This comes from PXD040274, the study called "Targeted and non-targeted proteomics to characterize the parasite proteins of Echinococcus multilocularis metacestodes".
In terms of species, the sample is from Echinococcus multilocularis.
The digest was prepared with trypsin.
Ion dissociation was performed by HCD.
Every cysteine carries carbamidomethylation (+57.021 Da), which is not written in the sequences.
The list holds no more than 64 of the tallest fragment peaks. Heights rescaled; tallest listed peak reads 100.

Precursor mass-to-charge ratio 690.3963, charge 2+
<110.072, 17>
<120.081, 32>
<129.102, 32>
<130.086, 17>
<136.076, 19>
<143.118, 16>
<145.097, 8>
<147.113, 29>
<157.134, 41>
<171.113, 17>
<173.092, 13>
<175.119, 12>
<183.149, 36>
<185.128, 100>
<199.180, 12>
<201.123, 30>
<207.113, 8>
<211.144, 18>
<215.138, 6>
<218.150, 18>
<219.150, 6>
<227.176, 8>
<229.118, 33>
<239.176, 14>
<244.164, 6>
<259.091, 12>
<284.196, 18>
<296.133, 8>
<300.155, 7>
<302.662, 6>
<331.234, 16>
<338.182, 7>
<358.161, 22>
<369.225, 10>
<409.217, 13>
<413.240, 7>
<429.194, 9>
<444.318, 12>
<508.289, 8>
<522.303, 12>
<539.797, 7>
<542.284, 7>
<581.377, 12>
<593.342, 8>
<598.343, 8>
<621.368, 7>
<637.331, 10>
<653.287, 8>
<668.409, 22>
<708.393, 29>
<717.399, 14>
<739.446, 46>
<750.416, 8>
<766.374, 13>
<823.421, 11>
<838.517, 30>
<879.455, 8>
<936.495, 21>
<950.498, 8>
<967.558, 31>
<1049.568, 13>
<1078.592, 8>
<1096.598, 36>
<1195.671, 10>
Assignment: LAVEEVASHILAK (0.99)
Modified residues: none | Chemical formula: C62H106N16O19 | Intensity explained: 66% | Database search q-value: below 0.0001 | Precursor neutral mass: 1378.778 Da | Order not shown by the fragments: L1-A2
Labelled peaks: 110.07 -> H immonium, 129.10 -> y1-H2O, 130.09 -> y1-NH3, 143.12 -> int AV-CO, 147.11 -> y1, 157.13 -> a2, 171.11 -> int AV, 185.13 -> b2, 199.18 -> int IL-CO, 201.12 -> y2-NH3, 218.15 -> y2, 227.18 -> int IL, 229.12 -> int VE, 259.09 -> int EE, 284.20 -> b3, 296.13 -> int ASH, 300.16 -> int AVE, 331.23 -> y3, 338.18 -> int SHI, 358.16 -> int VEE, 409.22 -> int ASHI, 413.24 -> b4, 444.32 -> y4, 539.80 -> y10-H2O++, 542.28 -> b5, 581.38 -> y5, 598.34 -> y11++, 668.41 -> y6, 739.45 -> y7, 838.52 -> y8, 967.56 -> y9, 1049.57 -> b10, 1078.59 -> y10-H2O, 1096.60 -> y10, 1195.67 -> y11